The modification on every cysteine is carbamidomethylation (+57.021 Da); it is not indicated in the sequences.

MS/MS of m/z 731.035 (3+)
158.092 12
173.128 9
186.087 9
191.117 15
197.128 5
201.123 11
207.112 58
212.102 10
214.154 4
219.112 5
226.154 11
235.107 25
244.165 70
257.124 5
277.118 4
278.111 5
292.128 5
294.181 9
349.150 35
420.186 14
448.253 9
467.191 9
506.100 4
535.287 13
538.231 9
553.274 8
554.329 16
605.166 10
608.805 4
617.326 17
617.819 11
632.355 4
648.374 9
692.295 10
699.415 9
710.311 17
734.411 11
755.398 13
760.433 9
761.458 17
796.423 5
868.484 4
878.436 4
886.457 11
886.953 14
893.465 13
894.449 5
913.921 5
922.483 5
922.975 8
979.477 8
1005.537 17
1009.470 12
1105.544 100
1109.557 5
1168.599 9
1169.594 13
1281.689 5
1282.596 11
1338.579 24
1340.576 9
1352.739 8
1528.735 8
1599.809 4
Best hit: AYNAYQQALYHLSNPNVPK
Estimated confidence: 99%
Modifications: none | Calculated mass: 2190.0858 Da | Bonds covered: 11 of 18 | Taxon: Saccharomyces cerevisiae | Precursor neutral mass: 2190.083 Da | Order not fixed by the main ion series: A1-Y2, Y5-Q7, S13-N14, P15-V17, P18-K19
What each peak is:
a2	207.112
y2-H2O	226.154
b2	235.107
y2	244.165
b3	349.150
b4	420.186
y5	554.329
y7	755.398
y8	868.484
y15++	886.457
y15++ 13C	886.953
y9	1005.537
y10	1168.599
y10 13C	1169.594
y11	1281.689
y12	1352.739

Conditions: Sample species: Saccharomyces cerevisiae. Sample conditions: strain: S288c (ATCC 204508); material: tryptic digest of whole cells with spiked-in protein digests; spike-in mixture: sample 1. Cleaved with trypsin. Fragmentation was carried out by HCD, with Q Exactive as the instrument.